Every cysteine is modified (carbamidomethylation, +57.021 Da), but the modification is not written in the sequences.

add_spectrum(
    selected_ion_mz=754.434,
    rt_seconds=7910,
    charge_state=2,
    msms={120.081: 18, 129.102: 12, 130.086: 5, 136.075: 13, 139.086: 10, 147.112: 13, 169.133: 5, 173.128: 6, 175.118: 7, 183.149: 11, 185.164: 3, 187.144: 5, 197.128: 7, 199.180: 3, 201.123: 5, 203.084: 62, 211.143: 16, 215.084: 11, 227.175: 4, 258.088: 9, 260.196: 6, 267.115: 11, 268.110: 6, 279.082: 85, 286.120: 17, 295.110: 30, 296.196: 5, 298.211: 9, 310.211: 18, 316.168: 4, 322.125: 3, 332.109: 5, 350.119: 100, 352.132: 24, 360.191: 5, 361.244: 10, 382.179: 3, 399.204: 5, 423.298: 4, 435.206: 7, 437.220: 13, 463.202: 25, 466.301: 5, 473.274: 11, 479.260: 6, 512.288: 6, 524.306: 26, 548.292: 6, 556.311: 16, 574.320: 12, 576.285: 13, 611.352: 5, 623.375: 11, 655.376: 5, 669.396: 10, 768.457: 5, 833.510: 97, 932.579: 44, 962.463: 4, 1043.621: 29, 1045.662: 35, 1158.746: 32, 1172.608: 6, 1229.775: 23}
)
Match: M(ox)MALLVPLVYTIK
Confidence in the match: 0.55
Alternative assignments: MM(ox)ALLVPLVYTIK [0.45]
Localization is not certain.
Source protein: Cytochrome c1, heme protein, mitochondrial (CYC1, P08574); Protein's organism: Homo sapiens
Explained peaks, assuming the first: 147.112 is y1 | 260.196 is y2 | 361.244 is y3 | 524.306 is y4 | 623.375 is y5 | 833.510 is y7 | 932.579 is y8 | 1045.662 is y9 | 1158.746 is y10 | 1229.775 is y11 | 279.082 is b2 | 350.119 is b3 | 463.202 is b4 | 576.285 is b5 | 129.102 is y1-18 | 130.086 is y1-17 | 215.084 is b2-64 | 286.120 is b3-64 | 332.109 is b3-18 | 399.204 is b4-64 | 512.288 is b5-64 | 322.125 is a3 | 435.206 is a4 | 548.292 is a5 | 169.133 is internal-VP-28 | 183.149 is internal-PL-28 | 197.128 is internal-VP | 199.180 is internal-LL-28 | 203.084 is internal-MA | 211.143 is internal-PL | 227.175 is internal-LL | 298.211 is internal-ALL | 310.211 is internal-LVP | 316.168 is internal-MAL | 423.298 is internal-LLVP | 473.274 is internal-PLVY | 574.320 is internal-PLVYT | 136.075 is Imm-Y

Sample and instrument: The sample was prepared from Homo sapiens. MS/MS fragmentation: HCD.